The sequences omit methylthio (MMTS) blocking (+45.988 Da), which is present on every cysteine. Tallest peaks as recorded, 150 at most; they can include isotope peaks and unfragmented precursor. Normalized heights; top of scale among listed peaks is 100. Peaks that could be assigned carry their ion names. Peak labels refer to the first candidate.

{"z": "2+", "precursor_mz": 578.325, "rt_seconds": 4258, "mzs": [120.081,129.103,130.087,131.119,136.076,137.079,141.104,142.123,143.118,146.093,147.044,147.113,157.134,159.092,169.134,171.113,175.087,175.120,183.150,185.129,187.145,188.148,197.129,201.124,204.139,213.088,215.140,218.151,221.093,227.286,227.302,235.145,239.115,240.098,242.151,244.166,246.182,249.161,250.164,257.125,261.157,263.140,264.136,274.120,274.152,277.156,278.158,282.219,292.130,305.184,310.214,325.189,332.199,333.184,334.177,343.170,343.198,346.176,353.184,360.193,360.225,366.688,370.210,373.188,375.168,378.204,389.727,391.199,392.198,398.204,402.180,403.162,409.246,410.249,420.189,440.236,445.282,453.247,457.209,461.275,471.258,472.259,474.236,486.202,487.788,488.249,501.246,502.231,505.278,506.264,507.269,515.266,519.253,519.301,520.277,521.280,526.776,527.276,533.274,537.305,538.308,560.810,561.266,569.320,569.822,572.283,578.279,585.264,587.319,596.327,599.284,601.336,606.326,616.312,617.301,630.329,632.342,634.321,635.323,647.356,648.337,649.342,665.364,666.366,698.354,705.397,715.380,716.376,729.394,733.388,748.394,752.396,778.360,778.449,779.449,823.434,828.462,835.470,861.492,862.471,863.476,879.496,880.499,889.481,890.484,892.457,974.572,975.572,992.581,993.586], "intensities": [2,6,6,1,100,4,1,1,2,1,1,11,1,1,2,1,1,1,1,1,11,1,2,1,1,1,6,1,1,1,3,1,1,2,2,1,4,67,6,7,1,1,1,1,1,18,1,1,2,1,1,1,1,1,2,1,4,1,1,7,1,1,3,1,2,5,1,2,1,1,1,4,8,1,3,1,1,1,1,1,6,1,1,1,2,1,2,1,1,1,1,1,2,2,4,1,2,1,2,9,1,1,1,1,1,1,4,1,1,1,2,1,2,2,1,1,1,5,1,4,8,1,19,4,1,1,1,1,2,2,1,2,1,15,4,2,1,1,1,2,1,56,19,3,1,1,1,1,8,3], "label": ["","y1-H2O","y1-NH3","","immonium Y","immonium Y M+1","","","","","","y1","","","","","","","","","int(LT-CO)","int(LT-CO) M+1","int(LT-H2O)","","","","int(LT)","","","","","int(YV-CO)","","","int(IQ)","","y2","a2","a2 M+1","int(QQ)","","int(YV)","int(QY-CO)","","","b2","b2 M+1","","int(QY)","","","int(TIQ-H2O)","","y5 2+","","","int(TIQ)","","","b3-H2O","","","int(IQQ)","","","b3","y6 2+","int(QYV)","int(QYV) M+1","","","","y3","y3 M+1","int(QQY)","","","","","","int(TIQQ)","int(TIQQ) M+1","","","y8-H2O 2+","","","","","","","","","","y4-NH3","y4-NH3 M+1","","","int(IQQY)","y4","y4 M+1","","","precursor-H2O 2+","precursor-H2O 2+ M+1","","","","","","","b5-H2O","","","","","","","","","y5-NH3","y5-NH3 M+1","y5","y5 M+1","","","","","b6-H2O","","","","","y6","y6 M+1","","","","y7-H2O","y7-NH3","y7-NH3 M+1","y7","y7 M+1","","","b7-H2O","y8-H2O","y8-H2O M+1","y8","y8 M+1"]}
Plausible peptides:
- YLTIQQYVK - 0.99
Chemical formula: C55H86N12O15
Intensity explained: 81%
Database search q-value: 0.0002
Residues the ladder does not order: none

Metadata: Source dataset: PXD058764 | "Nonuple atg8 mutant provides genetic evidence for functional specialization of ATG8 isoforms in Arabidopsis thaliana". The origin of the sample is Arabidopsis thaliana. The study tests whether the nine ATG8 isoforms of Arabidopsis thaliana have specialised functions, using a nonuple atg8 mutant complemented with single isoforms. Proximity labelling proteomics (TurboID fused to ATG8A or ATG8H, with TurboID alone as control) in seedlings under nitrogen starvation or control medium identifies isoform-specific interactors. The sample: strain: Col-0; material: seedlings, 7-day-old; extract: streptavidin pull-down of biotinylated proteins, on-bead trypsin digest. The proteins had been digested by trypsin. Spectra were recorded on Orbitrap Exploris 480 using HCD fragmentation.